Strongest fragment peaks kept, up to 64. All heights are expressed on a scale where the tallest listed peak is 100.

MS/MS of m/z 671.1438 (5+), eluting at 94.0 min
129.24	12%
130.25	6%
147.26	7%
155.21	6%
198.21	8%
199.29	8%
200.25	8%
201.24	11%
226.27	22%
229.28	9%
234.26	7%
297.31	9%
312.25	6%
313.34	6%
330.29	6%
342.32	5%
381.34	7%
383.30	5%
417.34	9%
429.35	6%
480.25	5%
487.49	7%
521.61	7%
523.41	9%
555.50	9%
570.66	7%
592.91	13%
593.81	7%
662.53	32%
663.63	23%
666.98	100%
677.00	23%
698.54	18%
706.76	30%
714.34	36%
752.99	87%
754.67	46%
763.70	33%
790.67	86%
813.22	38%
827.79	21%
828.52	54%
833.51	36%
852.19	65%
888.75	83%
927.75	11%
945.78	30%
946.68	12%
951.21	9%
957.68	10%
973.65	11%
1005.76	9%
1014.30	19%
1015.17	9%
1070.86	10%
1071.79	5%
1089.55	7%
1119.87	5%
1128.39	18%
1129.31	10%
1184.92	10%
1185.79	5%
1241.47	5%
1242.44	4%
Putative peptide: GSVEEAVQALIDLHNHDLGENHHLRVSFSK
How sure: 85%
Modified residues: none | Calculated mass: 3350.6756 Da | Intensity explained: 33% | Cleavages seen: 13 of 29 | Protein: Polypyrimidine tract-binding protein 1 (PTBP1, P26599) | Residues: 525-554 | Species: Homo sapiens
What each peak is: y1-H2O = 129.24, y1 = 147.26, y2 = 234.26, y3 = 381.34, y8(2+) = 487.49, y15(3+) = 592.91, b19(3+) = 666.98, y18(3+) = 714.34, y21(3+) = 827.79, y15(2+) = 888.75, y16(2+) = 945.78, y25(3+) = 951.21, y8 = 973.65, y17(2+) = 1014.30, y18(2+) = 1070.86, y19(2+) = 1128.39, y20(2+) = 1184.92, y21(2+) = 1241.47

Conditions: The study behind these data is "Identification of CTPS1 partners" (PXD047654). Source species: Homo sapiens. Sample details: strain: HEK293T; material: cells; extract: GFP-Trap immunoprecipitate, on-bead tryptic digest. Protein digestion was performed with trypsin. MS2 spectra: HCD, acquired on Orbitrap Fusion. The fragment scans are low resolution (about ±0.5 m/z).